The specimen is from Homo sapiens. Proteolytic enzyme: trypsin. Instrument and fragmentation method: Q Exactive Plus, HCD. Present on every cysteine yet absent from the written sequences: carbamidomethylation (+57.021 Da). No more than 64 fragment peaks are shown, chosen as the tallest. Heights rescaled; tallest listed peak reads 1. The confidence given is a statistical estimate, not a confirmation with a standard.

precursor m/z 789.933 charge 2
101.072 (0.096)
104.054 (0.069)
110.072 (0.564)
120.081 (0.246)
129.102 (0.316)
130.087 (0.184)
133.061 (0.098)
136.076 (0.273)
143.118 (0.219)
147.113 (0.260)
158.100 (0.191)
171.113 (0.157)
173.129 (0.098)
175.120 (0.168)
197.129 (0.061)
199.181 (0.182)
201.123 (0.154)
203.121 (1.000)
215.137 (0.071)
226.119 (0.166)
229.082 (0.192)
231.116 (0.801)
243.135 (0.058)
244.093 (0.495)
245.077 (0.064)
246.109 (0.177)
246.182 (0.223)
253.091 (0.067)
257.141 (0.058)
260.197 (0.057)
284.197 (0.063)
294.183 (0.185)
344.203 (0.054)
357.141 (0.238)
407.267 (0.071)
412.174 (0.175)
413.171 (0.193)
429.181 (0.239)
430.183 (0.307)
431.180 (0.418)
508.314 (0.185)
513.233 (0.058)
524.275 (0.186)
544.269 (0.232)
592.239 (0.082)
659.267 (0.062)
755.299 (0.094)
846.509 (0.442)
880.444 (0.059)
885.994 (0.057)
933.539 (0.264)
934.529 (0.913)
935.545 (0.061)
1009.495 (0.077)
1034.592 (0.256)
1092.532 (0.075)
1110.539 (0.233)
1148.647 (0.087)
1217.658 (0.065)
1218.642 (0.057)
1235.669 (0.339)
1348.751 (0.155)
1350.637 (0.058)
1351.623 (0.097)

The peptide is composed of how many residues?
Its length is 14 residues.

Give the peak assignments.
147.113 is y1, 260.197 is y2, 407.267 is y3, 508.314 is y4, 846.509 is y7, 933.539 is y8, 1034.592 is y9, 1235.669 is y11, 1348.751 is y12, 231.116 is b2, 344.203 is b3, 129.102 is y1-H2O, 130.087 is y1-NH3, 1217.658 is y11-H2O, 1218.642 is y11-NH3, 203.121 is a2, 101.072 is imm Q, 104.054 is imm M, 120.081 is imm F

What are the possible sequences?
MVLSNTSPQITFLK, secure, 99%

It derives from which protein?
Pyridine nucleotide-disulfide oxidoreductase domain-containing protein 2 (PYROXD2, Q8N2H3), residues 337 to 350.

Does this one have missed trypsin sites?
There are none.

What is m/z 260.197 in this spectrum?
What appears at m/z 260.197 is y2, namely the last 2 residues (LK), charge 1+.

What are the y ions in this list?
y1, y2, y3, y4, y7, y8, y9, y11 and y12.